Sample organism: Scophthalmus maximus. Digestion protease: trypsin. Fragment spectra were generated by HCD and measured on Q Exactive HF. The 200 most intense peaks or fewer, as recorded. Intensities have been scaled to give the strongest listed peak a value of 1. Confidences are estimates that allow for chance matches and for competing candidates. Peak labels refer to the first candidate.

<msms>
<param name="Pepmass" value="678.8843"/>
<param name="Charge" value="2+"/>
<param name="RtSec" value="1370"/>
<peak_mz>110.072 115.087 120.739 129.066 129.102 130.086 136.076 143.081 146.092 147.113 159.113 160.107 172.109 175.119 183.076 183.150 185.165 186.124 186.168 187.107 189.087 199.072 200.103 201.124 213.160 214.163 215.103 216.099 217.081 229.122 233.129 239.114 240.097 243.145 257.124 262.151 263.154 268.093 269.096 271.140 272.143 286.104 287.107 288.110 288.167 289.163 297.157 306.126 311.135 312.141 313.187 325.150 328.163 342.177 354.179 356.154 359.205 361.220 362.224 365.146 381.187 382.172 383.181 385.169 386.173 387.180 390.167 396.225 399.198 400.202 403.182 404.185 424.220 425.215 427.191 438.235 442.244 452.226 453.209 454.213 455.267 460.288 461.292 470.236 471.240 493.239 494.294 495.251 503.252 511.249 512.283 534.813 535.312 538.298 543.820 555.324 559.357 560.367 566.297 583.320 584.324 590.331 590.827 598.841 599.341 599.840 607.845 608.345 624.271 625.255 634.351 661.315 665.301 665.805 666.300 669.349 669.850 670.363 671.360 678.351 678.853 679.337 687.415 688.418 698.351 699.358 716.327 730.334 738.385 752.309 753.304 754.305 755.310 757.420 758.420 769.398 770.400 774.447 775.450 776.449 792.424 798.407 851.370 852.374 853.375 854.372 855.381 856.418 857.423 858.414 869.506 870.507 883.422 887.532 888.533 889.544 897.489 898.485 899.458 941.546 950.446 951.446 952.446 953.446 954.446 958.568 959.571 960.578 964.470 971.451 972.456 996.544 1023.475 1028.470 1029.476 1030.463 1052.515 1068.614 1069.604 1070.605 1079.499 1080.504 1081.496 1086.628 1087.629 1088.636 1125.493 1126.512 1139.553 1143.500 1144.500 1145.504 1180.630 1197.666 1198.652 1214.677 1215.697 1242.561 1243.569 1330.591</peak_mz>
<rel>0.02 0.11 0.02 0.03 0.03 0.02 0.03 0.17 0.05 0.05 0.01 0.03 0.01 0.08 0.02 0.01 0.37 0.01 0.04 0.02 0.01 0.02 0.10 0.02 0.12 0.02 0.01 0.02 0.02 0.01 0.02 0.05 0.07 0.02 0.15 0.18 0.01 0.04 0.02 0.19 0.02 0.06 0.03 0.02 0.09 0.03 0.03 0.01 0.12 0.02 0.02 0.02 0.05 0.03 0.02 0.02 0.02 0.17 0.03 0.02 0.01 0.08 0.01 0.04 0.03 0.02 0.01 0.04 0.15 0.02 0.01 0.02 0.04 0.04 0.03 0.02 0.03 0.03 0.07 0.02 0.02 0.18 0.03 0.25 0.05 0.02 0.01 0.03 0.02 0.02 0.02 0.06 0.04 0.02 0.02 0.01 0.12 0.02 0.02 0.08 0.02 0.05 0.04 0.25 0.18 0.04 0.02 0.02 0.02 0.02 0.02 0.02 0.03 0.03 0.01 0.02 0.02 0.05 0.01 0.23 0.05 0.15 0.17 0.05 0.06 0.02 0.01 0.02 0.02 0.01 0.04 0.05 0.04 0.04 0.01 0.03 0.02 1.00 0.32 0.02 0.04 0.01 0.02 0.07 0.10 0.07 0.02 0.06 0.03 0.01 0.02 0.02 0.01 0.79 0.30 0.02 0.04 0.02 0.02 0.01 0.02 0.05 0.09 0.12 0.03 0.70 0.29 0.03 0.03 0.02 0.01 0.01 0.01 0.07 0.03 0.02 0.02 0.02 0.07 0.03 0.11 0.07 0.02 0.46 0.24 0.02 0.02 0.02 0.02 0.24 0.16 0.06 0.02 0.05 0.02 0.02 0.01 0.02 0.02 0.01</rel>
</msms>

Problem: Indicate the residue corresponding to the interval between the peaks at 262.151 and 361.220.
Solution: Gap: 99.069 | Match: valine (V) | Residue mass: 99.068

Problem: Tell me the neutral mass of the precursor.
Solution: A neutral mass of 1355.754 Da follows from (m/z − 1.00728) × 2.

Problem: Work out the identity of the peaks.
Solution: a2 115.087, b2 143.081, VS-CO internal 159.113, AQ-CO internal 172.109, y1 175.119, VS internal 187.107, AQ internal 200.103, IS internal 201.124, SQ internal 216.099, a3 243.145, QQ internal 257.124, y2 262.151, y2+i 263.154, b3 271.140, b3+i 272.143, QAI internal 313.187, AQQ internal 328.163, y3 361.220, y3+i 362.224, b4-H2O 381.187, b4-NH3 382.172, b4 399.198, b4+i 400.202, a5 442.244, b5-H2O 452.226, b5-NH3 453.209, b5-NH3+i 454.213, y4 460.288, y4+i 461.292, b5 470.236, b5+i 471.240, y10-H2O²⁺ 534.813, y10-H2O²⁺+i 535.312, y10²⁺ 543.820, a6 555.324, y5 559.357, b6-NH3 566.297, b6 583.320, b6+i 584.324, y11-H2O²⁺ 598.841, y11-H2O²⁺+i 599.341, y11-H2O²⁺+2i 599.840, y11²⁺ 607.845, y11²⁺+i 608.345, y6 687.415, y6+i 688.418, y7-NH3 757.420, y7-NH3+i 758.420, y7 774.447, y7+i 775.450, y7+2i 776.449, b8 798.407, y8-NH3 870.507, y8 887.532, y8+i 888.533, y8+2i 889.544, y9-NH3 941.546, y9 958.568, y9+i 959.571, y9+2i 960.578, b10 996.544, y10-H2O 1068.614, y10-NH3 1069.604, y10-NH3+i 1070.605, y10 1086.628, y10+i 1087.629, y10+2i 1088.636, y11-NH3 1197.666, y11 1214.677

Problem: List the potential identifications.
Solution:
#1 AAQQAISQVVVSR | very high, 99%

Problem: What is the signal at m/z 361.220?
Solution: m/z 361.220 is identified as y3, representing the last 3 residues (VSR), charge 1+.

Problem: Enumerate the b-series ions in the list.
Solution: b2, b3, b4, b5, b6, b8 and b10.

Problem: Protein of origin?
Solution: Sidoreflexin (F2P81_007669, A0A6A4T8A2), residues 285 to 297; it is shared, with other genes numbering 2.

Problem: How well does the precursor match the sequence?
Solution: Expected m/z 678.8833; deviation +1.4 ppm.